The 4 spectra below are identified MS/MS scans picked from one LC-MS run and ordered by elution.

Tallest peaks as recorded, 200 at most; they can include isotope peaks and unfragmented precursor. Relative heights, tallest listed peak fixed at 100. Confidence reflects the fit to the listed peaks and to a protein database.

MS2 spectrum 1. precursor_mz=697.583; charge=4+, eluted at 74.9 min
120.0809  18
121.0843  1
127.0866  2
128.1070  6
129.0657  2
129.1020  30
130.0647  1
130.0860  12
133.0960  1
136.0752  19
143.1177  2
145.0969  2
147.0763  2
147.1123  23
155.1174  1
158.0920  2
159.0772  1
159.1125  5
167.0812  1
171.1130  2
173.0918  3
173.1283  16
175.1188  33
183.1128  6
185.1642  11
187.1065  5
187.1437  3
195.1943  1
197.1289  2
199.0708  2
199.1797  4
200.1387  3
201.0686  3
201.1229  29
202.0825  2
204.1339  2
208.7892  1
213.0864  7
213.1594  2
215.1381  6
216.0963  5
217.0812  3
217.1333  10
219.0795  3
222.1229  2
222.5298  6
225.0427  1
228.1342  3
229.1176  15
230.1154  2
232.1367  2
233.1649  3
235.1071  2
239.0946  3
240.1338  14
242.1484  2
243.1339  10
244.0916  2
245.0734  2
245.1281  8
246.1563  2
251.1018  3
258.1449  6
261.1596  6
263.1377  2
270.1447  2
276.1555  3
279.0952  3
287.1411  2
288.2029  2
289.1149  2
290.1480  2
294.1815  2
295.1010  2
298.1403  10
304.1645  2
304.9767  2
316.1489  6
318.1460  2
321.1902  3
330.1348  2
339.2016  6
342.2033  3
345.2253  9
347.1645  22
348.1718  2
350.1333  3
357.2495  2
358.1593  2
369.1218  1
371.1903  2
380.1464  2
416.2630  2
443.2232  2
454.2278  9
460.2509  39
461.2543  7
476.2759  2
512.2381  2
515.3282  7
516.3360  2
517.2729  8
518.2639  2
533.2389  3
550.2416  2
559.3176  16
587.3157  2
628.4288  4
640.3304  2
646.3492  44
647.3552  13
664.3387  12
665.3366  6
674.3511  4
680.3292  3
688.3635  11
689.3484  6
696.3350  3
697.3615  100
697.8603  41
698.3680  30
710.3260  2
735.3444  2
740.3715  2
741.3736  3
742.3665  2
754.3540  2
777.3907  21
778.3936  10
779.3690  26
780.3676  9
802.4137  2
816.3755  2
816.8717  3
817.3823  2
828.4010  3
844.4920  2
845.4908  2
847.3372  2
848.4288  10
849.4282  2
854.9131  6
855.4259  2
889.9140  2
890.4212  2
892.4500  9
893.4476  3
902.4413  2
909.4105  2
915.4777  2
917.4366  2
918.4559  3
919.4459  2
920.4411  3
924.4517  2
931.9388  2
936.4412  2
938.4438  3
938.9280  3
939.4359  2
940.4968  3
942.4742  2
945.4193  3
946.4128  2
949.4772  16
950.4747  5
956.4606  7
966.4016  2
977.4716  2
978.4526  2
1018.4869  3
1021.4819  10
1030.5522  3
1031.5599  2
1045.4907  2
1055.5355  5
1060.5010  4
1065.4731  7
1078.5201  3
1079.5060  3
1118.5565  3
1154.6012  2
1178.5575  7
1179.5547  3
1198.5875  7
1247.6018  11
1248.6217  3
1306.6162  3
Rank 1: VTDYAEEKEIQSSNLETAMSVIGDR with an M+2 precursor
P(correct): 0.98
Chemical formula: C116H189N31O46S; Intensity explained: 41%; Bond coverage: 15 of 24; Protein's organism: Mus musculus
Peaks accounted for: 175.1188 y1+, 290.1480 y2+, 347.1645 y3+, 460.2509 y4+, 559.3176 y5+, 646.3492 y6+, 777.3907 y7+, 848.4288 y8+, 949.4772 y9+, 1078.5201 y10+, 201.1229 b2+, 316.1489 b3+, 1065.4731 b9+, 533.2389 b9++, 1178.5575 b10+, 1306.6162 b11+, 158.0920 y1-NH3+, 443.2232 y4-NH3+, 1060.5010 y10-H2O+, 183.1128 b2-H2O+, 298.1403 b3-H2O+, 173.1283 a2+, 143.1177 int. IG-CO, 145.0969 int. TA-CO, 159.1125 int. SV-CO, 171.1130 int. IG, 173.0918 int. TA, 185.1642 int. VI-CO, 187.1065 int. SV, 199.0708 int. TD-H2O, 200.1387 int. NL-CO, 201.0686 int. MS-H2O, 202.0825 int. SN, 213.1594 int. VI, 215.1381 int. EI-CO, 216.0963 int. QS, 217.0812 int. TD, 219.0795 int. MS, 228.1342 int. NL, 235.1071 int. YA, 240.1338 int. EK-H2O, 242.1484 int. IQ, 243.1339 int. EI, 251.1018 int. DY-CO, 258.1449 int. EK, 279.0952 int. DY, 289.1149 int. SSN, 318.1460 int. MSV, 350.1333 int. DYA, 371.1903 int. EIQ, 380.1464 int. TDY, 136.0752 imm. Y, 461.2543 y4+ iso1, 647.3552 y6+ iso1, 778.3936 y7+ iso1, 849.4282 y8+ iso1, 950.4747 y9+ iso1, 1179.5547 b10+ iso1

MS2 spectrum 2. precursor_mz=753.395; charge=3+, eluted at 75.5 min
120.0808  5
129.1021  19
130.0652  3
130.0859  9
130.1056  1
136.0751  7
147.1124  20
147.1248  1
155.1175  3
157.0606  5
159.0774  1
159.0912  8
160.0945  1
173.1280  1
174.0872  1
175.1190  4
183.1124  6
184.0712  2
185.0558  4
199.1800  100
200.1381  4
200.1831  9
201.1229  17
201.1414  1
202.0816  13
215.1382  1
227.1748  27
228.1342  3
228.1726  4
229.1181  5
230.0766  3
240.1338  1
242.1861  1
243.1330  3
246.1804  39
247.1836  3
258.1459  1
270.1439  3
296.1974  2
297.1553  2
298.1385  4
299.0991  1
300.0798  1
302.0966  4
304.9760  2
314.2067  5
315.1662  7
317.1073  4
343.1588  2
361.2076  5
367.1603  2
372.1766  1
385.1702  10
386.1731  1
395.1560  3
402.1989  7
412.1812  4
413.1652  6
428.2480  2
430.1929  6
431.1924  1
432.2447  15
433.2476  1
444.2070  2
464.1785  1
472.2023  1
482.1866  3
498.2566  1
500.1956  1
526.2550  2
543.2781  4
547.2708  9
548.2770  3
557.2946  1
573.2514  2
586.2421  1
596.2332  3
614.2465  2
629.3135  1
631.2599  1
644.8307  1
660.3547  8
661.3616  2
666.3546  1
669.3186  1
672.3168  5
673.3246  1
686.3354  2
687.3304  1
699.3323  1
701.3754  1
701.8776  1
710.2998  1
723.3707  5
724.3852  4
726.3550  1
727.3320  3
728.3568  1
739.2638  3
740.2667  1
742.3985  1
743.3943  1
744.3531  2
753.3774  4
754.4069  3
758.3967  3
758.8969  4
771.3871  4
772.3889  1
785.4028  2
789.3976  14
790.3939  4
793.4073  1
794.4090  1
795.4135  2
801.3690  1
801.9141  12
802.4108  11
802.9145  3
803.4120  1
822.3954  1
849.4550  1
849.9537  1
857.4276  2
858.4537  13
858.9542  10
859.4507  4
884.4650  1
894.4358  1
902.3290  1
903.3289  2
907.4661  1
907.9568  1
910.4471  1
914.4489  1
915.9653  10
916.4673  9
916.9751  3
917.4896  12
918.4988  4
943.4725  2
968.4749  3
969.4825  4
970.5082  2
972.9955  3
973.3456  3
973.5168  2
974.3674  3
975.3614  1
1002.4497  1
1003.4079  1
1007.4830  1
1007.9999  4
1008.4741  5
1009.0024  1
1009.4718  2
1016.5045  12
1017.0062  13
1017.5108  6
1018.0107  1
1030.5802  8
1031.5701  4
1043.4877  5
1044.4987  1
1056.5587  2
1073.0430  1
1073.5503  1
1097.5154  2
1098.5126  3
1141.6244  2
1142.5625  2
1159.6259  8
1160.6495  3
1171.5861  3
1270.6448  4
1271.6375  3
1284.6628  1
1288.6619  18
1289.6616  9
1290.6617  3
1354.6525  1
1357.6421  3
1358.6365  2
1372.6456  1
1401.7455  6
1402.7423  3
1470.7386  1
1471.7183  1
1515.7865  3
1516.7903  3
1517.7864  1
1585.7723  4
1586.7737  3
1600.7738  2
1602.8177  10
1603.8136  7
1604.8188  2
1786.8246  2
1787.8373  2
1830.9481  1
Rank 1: IISNN[+0.9840]LSNIEELKEIDADVK
P(correct): 0.98
Chemical formula: C97H164N24O37; Intensity explained: 72%; Bond coverage: 19 of 19; Protein's organism: Mus musculus
Peaks accounted for: 147.1124 y1+, 246.1804 y2+, 361.2076 y3+, 432.2447 y4+, 547.2708 y5+, 660.3547 y6+, 789.3976 y7+, 917.4896 y8+, 1030.5802 y9+, 1159.6259 y10+, 1288.6619 y11+, 644.8307 y11++, 1401.7455 y12+, 701.3754 y12++, 1515.7865 y13+, 758.3967 y13++, 1602.8177 y14+, 801.9141 y14++, 858.4537 y15++, 915.9653 y16++, 972.9955 y17++, 1016.5045 y18++, 1073.0430 y19++, 227.1748 b2+, 314.2067 b3+, 428.2480 b4+, 543.2781 b5+, 857.4276 b8+, 129.1021 y1-H2O+, 130.0859 y1-NH3+, 771.3871 y7-H2O+, 1270.6448 y11-H2O+, 793.4073 y14-NH3++, 849.4550 y15-H2O++, 1007.9999 y18-NH3++, 296.1974 b3-H2O+, 526.2550 b5-NH3+, 199.1800 a2+, 173.1280 int. IS-CO, 174.0872 int. SN-CO, 183.1124 int. IS-H2O, 184.0712 int. SN-H2O, 200.1381 int. NI-CO, 201.1229 int. IS, 202.0816 int. SN, 215.1382 int. IE-CO, 228.1342 int. NI, 229.1181 int. N[+0.9840]L, 230.0766 int. NN[+0.9840], 240.1338 int. KE-H2O, 242.1861 int. LK, 243.1330 int. IE, 258.1459 int. KE, 297.1553 int. ISN-H2O, 299.0991 int. SNN[+0.9840]-H2O, 302.0966 int. DAD, 315.1662 int. ISN, 317.1073 int. SNN[+0.9840], 343.1588 int. NN[+0.9840]L, 372.1766 int. IEE, 430.1929 int. ISNN[+0.9840], 444.2070 int. SNIE, 130.1056 y1-H2O+ iso1, 200.1831 a2+ iso1, 201.1414 int. NI-CO iso1, 247.1836 y2+ iso1, 431.1924 int. ISNN[+0.9840] iso1, 433.2476 y4+ iso1, 548.2770 y5+ iso1, 661.3616 y6+ iso1, 701.8776 y12++ iso1, 758.8969 y13++ iso1, 772.3889 y7-H2O+ iso1, 790.3939 y7+ iso1, 802.4108 y14++ iso1, 802.9145 y14++ iso2, 803.4120 y14++ iso3, 849.9537 y15-H2O++ iso1, 858.9542 y15++ iso1, 859.4507 y15++ iso2, 916.4673 y16++ iso1, 916.9751 y16++ iso2, 918.4988 y8+ iso1, 1017.0062 y18++ iso1, 1017.5108 y18++ iso2, 1018.0107 y18++ iso3, 1073.5503 y19++ iso1, 1271.6375 y11-H2O+ iso1, 1289.6616 y11+ iso1, 1290.6617 y11+ iso2, 1402.7423 y12+ iso1, 1516.7903 y13+ iso1, 1517.7864 y13+ iso2, 1603.8136 y14+ iso1, 1604.8188 y14+ iso2

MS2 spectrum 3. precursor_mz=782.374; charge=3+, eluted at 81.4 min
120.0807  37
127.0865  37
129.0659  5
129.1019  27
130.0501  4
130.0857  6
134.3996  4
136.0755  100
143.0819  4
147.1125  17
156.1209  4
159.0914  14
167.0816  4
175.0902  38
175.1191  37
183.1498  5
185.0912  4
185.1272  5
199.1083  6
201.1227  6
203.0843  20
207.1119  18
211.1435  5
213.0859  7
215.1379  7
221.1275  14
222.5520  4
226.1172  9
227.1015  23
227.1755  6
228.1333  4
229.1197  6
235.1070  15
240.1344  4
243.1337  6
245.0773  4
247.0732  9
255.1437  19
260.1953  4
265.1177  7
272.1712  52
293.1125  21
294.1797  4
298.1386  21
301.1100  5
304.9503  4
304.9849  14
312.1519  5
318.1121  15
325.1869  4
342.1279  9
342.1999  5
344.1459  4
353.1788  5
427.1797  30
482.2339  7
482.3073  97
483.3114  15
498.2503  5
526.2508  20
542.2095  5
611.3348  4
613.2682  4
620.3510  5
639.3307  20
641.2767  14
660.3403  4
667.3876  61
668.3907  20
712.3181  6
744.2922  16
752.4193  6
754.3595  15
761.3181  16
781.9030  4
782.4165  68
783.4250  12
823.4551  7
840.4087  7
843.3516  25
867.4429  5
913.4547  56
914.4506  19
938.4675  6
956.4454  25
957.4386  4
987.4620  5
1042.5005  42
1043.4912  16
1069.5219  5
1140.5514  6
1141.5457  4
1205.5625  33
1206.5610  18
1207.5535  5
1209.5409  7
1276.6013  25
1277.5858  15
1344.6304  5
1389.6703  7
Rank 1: AMDPEAEVLLAYEMN[+0.9840]GQPLPR
P(correct): 0.98
Chemical formula: C102H161N25O34S2; Intensity explained: 66%; Bond coverage: 13 of 20; Protein's organism: Mus musculus
Peaks accounted for: 175.1191 y1+, 272.1712 y2+, 482.3073 y4+, 667.3876 y6+, 913.4547 y8+, 1042.5005 y9+, 1205.5625 y10+, 1276.6013 y11+, 1389.6703 y12+, 203.0843 b2+, 318.1121 b3+, 744.2922 b7+, 843.3516 b8+, 956.4454 b9+, 1069.5219 b10+, 1140.5514 b11+, 255.1437 y2-NH3+, 175.0902 a2+, 183.1498 int. PL-CO, 185.0912 int. DP-CO, 185.1272 int. LA, 199.1083 int. PE-CO, 201.1227 int. EV-CO, 207.1119 int. AY-CO, 211.1435 int. PL, 213.0859 int. DP, 226.1172 int. QP, 227.1015 int. PE, 227.1755 int. LL, 229.1197 int. EV, 235.1070 int. AY, 247.0732 int. MD, 265.1177 int. YE-CO, 293.1125 int. YE, 298.1386 int. PEA, 342.1279 int. DPE, 342.1999 int. EVL, 427.1797 int. PEAE, 526.2508 int. PEAEV, 639.3307 int. PEAEVL, 136.0755 imm. Y, 483.3114 y4+ iso1, 668.3907 y6+ iso1, 914.4506 y8+ iso1, 1141.5457 b11+ iso1, 1206.5610 y10+ iso1

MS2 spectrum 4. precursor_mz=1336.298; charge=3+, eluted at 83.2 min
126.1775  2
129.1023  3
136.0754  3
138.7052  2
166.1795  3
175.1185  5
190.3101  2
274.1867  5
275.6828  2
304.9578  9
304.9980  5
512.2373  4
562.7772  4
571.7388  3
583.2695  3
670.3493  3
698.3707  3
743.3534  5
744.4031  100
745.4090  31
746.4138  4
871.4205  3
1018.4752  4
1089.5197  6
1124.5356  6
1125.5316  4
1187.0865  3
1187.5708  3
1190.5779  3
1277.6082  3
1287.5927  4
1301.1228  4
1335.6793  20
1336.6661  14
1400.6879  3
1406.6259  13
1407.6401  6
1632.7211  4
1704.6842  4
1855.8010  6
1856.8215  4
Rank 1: KEVEDAAQFATTDPEPAVEDIANYLYHQDPPFEVR with an M+2 precursor
P(correct): 0.85
Chemical formula: C179H262N44O61; Intensity explained: 70%; Bond coverage: 13 of 34; Protein's organism: Mus musculus
Peaks accounted for: 175.1185 y1+, 274.1867 y2+, 744.4031 y6+, 1124.5356 y9+, 562.7772 y9++, 1287.5927 y10+, 1400.6879 y11+, 1187.0865 y20++, 743.3534 b7+, 871.4205 b8+, 1018.4752 b9+, 1089.5197 b10+, 1190.5779 b11+, 1406.6259 b13+, 1632.7211 b15+, 583.2695 b5-H2O+, 512.2373 int. PAVED, 136.0754 imm. Y, 745.4090 y6+ iso1, 746.4138 y6+ iso2, 1125.5316 y9+ iso1, 1407.6401 b13+ iso1

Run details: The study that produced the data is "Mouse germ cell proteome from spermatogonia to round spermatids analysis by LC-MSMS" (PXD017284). Sample from Mus musculus. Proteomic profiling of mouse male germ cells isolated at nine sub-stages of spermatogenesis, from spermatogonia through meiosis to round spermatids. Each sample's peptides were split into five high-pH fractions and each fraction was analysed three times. Conditions of this sample: material: male germ cells; time: round spermatids; fraction: fraction 1. Proteolysis: trypsin. Acquired on Q Exactive HF with HCD.